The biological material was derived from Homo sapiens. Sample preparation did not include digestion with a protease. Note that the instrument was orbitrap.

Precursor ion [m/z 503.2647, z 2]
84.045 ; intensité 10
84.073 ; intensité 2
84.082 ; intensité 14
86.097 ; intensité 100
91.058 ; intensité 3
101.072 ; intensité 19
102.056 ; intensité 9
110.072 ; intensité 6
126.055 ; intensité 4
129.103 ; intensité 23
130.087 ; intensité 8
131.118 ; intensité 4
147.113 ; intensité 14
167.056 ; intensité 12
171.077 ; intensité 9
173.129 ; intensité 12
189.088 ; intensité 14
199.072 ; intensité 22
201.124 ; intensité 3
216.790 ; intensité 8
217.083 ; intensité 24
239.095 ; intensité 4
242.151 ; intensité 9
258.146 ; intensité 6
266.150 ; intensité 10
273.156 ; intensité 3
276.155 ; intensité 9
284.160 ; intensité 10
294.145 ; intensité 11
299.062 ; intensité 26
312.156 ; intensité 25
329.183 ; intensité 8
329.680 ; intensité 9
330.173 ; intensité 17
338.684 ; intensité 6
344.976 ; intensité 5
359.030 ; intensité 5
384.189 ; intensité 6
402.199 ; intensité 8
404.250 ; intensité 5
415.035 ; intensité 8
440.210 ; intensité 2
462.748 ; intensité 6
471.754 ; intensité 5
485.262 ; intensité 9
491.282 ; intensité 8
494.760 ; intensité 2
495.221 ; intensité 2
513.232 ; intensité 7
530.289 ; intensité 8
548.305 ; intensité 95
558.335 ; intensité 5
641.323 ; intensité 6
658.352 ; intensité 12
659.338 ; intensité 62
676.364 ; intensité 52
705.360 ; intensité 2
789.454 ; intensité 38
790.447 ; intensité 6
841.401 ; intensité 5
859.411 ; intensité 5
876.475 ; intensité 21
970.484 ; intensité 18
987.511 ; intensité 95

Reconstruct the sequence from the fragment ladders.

The precursor at m/z 503.2647, charge 2+, has a neutral mass of 1004.515 Da.

y series (read from the C-terminus; start 19.018, water plus a proton):
y1 147.113: +128.095 = K
y2 276.155: +129.042 = E
y3 404.250: +128.095 = K
y4 491.282: +87.032 = S
y5 548.305: +57.023 = G
y6 676.364: +128.059 = Q
y7 789.454: +113.090 = L/I
y8 876.475: +87.021 = S
Delta mass, final y ion to intact peptide (MH+): 129.05 = E

We read the b series from the N-terminus, starting from a proton (1.007):
b2 217.083: +216.076 = a mass that would fit C + L/I, or D + T, or E + S
b3 330.173: +113.090 = L/I
b ion 859.411: +529.238 = an unassigned stretch
Going from the last b ion to the whole peptide (MH+ minus water): 128.10 = K

ESIQGSKEK matches; calculated mass 1004.514 Da. These steps cannot tell L from I.

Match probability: 99%
Fragment annotation: 84.05 = E-H2O immonium | 84.08 = K-NH3 immonium | 86.10 = L/I immonium | 101.07 = Q immonium | 102.06 = a1 | 129.10 = y1-H2O | 130.09 = y1-NH3 | 147.11 = y1 | 173.13 = int(SI-CO) | 189.09 = a2 | 199.07 = b2-H2O | 201.12 = int(SI) | 217.08 = b2 | 242.15 = int(IQ) | 258.15 = y2-H2O | 273.16 = int(GSK) | 276.16 = y2 | 312.16 = b3-H2O | 329.18 = int(SIQ) | 329.68 = y6-H2O++ | 330.17 = b3 | 338.68 = y6++ | 402.20 = int(GSKE) | 404.25 = y3 | 440.21 = b4-H2O | 491.28 = y4 | 494.76 = p-NH3++ | 530.29 = y5-H2O | 548.31 = y5 | 658.35 = y6-H2O | 659.34 = y6-NH3 | 676.36 = y6 | 789.45 = y7 | 841.40 = b8-H2O | 859.41 = b8 | 876.48 = y8